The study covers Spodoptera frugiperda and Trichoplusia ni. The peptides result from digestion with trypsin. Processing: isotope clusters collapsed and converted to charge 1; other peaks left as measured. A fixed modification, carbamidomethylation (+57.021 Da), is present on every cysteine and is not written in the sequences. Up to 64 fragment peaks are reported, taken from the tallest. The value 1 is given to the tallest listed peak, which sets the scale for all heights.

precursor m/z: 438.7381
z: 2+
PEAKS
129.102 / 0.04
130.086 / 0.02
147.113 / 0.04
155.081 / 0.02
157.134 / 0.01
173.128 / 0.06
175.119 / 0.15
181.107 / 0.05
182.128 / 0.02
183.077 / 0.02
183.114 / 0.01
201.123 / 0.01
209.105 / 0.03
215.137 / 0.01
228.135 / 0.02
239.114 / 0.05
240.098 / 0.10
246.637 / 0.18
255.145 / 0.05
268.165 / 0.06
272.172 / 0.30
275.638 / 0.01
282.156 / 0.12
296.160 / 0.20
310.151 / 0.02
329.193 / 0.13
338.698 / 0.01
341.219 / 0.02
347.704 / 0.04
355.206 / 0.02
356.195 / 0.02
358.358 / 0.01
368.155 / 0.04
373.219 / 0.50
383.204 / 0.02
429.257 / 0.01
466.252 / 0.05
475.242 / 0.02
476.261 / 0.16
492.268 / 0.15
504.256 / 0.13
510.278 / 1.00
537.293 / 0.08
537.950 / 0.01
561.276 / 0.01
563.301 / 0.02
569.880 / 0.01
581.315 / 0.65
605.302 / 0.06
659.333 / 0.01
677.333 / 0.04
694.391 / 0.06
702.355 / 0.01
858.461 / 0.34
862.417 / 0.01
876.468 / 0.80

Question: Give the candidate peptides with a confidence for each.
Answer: [-17.0265]-QALAHTPR [confident, 99%]

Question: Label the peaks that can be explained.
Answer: 155.081 -> a2 | 175.119 -> y1 | 181.107 -> int AH-CO | 183.077 -> b2 | 209.105 -> int AH | 239.114 -> int HT | 246.637 -> y4-H2O^2 | 255.145 -> y2-NH3 | 268.165 -> a3 | 272.172 -> y2 | 282.156 -> y5-H2O^2 | 296.160 -> b3 | 310.151 -> int AHT | 338.698 -> y6-H2O^2 | 347.704 -> y6^2 | 355.206 -> y3-H2O | 356.195 -> y3-NH3 | 373.219 -> y3 | 476.261 -> a5 | 492.268 -> y4-H2O | 504.256 -> b5 | 510.278 -> y4 | 563.301 -> y5-H2O | 581.315 -> y5 | 605.302 -> b6 | 702.355 -> b7 | 876.468 -> precursor

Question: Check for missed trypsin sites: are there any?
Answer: Count: 0.